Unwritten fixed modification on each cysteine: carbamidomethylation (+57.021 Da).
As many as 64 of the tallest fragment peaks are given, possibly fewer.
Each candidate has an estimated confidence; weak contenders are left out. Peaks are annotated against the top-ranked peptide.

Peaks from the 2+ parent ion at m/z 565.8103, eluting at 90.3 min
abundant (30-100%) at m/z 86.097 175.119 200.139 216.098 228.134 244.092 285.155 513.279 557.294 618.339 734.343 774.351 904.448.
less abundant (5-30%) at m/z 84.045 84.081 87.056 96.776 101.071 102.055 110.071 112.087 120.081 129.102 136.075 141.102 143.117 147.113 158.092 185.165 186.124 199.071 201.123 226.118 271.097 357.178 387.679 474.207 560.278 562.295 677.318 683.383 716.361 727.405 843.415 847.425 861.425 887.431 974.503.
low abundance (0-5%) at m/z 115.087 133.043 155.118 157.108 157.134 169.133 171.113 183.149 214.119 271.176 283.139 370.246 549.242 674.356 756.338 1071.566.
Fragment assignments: 175.12 (y1 +R), 618.34 (y5), 861.43 (y7 +QD), 974.50 (y8 +L), 513.28 (b4), 683.38 (b6 +IG), 843.42 (b7 +C), 157.11 (y1-H2O), 158.09 (y1-NH3), 271.18 (y2-NH3), 557.29 (precursor-NH3++), 357.18 (int LQD), 84.05 (Q-NH3 immonium), 86.10 (L/I immonium), 101.07 (Q immonium), 112.09 (R-NH3 immonium), 133.04 (C(cam) immonium)
Ranked matches:
1. RLQDIGCLR | very high, 99%
PTMs: only the fixed ones | Calculated monoisotopic mass: 1129.6026 Da | Explained intensity: 32% | Precursor neutral mass: 1129.606 Da | Stretches of unproven order: Q3-D4, I5-G6

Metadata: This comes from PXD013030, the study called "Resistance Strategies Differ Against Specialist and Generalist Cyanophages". Sample details: organism: Synechococcus; treatment: cyanophage infection. The enzyme used for digestion was trypsin. Mass spectrometer Q Exactive, fragmentation HCD.